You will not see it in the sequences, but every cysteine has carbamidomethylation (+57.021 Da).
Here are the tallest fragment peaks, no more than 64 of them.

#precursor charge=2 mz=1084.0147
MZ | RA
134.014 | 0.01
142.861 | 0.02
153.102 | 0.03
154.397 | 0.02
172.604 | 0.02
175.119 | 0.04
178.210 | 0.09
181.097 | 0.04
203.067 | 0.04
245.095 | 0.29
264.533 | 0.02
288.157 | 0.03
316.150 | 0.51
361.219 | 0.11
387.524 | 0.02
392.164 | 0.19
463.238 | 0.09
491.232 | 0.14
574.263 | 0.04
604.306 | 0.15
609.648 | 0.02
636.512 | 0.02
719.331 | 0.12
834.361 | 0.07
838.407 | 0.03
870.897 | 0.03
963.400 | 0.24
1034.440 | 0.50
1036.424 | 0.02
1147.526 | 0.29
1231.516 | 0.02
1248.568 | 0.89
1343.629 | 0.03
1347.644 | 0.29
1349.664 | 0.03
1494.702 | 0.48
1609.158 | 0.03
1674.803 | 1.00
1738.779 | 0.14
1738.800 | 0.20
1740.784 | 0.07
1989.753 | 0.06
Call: SDLIPM(ox)FVTLAEDDQDSVR (confidence 0.99)
Modifications: oxidation on M6
Molecular formula: C92H147N23O35S
Mass error: -0.1 ppm
Intensity explained: 87%
Protein: Protein phosphatase PP2A regulatory subunit A (LOC113494680, A0A7E5VKT5)
Protein positions: 205-223
Neutral mass: 2166.015 Da
Peaks accounted for: 175.119 y1, 203.067 b2, 245.095 internal PM(ox), 288.157 a3, 316.150 b3, 361.219 y3, 392.164 internal PM(ox)F, 491.232 internal PM(ox)FV, 574.263 y10^2, 604.306 y5, 719.331 y6, 834.361 y7, 963.400 y8, 1034.440 y9, 1147.526 y10, 1248.568 y11, 1347.644 y12, 1494.702 y13, 1674.803 y15-CH4SO, 1738.800 y15

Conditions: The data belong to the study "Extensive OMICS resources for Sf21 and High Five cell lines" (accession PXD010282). Organisms in this study: Spodoptera frugiperda and Trichoplusia ni. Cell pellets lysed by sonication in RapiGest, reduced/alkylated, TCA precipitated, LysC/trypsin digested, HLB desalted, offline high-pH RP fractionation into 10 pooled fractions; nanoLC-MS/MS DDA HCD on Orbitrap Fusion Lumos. The sample: strain: High Five; material: cells; extract: tryptic peptides, high pH reversed-phase prefractionated; method: MaxQuant Andromeda peak list, HCD FTMS. Protease: trypsin. Peaks come from MaxQuant's processed lists, in which most multiply charged fragments are given as 1+.